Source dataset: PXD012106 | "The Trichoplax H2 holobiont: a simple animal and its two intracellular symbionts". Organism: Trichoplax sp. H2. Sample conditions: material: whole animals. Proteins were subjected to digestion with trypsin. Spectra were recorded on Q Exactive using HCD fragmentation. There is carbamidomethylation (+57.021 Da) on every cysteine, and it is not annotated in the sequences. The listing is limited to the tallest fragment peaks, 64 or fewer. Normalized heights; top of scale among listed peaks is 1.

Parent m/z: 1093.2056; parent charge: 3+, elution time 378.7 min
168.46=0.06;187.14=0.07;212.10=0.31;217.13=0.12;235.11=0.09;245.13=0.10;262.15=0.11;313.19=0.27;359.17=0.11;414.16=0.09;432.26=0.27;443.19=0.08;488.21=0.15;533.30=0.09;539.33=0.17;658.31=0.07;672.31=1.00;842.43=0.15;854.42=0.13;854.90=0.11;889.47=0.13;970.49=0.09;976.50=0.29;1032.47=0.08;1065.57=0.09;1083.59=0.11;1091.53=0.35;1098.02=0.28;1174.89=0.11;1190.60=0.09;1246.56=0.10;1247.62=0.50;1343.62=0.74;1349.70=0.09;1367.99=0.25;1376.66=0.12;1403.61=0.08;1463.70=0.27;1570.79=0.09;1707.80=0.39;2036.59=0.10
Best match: TGKDNVAGVQLPNFEPFSEGVDSNELTGLSR - very likely
Share of listed intensity explained: 55%
Bond coverage: 14 of 30
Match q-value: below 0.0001
Order not shown by the fragments: T1-V9, P12-E15, P16-F17, N24-L26, G28-L29, S30-R31
What each peak is:
1247.62 y12
1707.80 y16
1091.53 y10
212.10 internal-PN
976.50 y9
1098.02 y20^2
432.26 y4
1463.70 y14
488.21 internal-PNFE
842.43 b9
889.47 y8
854.42 y16^2
1376.66 y13
1083.59 b11
359.17 internal-PNF
262.15 y2
245.13 y2-NH3
533.30 y5
970.49 b10
1570.79 b15
235.11 internal-FS
1190.60 y11
1065.57 b11-H2O